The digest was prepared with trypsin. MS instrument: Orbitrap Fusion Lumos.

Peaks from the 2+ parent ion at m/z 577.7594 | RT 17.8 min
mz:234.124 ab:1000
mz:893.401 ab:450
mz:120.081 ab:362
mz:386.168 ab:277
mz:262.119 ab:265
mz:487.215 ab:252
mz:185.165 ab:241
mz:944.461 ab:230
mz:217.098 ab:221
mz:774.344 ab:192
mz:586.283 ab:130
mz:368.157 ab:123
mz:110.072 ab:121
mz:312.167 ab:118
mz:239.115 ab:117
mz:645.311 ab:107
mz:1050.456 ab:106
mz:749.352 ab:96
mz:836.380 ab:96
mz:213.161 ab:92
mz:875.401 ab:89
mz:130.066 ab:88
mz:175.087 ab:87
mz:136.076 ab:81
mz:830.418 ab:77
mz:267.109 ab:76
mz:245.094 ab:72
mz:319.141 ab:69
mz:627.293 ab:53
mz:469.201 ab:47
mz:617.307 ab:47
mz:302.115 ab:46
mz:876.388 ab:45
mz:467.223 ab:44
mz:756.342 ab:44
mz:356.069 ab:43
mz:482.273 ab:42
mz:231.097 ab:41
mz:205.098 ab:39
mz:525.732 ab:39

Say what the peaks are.
386.168 -> y3; 487.215 -> y4; 586.283 -> y5; 749.352 -> y6; 836.380 -> y7; 893.401 -> y8; 262.119 -> b2; 319.141 -> b3; 231.097 -> y2-H2O; 368.157 -> y3-H2O; 469.201 -> y4-H2O; 245.094 -> b2-NH3; 302.115 -> b3-NH3; 234.124 -> a2; 205.098 -> int FG; 239.115 -> int TH; 267.109 -> int HE; 467.223 -> int VTHE; 110.072 -> Imm-H; 120.081 -> Imm-F; 136.076 -> Imm-Y

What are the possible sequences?
NFGSYVTHET
Certainty: 0.99
Alternative assignments: n/a